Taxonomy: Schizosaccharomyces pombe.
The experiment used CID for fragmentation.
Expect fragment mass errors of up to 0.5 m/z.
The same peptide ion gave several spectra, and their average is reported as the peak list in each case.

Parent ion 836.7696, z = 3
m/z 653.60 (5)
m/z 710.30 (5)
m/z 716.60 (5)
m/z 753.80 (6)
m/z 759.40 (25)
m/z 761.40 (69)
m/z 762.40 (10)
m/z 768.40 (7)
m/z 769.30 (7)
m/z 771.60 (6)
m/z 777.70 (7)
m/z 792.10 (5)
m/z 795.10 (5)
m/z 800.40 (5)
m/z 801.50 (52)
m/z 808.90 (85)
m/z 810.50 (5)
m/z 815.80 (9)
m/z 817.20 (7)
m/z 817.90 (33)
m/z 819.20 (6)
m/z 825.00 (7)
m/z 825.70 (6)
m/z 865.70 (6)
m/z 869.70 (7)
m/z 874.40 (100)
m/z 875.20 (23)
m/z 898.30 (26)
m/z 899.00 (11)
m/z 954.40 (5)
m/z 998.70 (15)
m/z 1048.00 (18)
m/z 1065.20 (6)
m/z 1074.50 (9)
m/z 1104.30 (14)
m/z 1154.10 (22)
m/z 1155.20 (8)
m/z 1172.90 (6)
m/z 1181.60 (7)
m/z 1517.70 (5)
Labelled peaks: 761.40 y(7); 874.40 y(8) +L; 1074.50 y(10) +TV; 768.40 b(14)++; 817.90 b(15)++ +V; 1181.60 b(22)++; 1517.70 b(14)-H2O; 759.40 b(14)-H2O++; 808.90 b(15)-H2O++; 762.40 y(7) M+1
First choice: TLFPEATSM(ox)LVVETVLPEGPSFK
Probability: 0.60
Not ruled out: another sequence or form - 0.40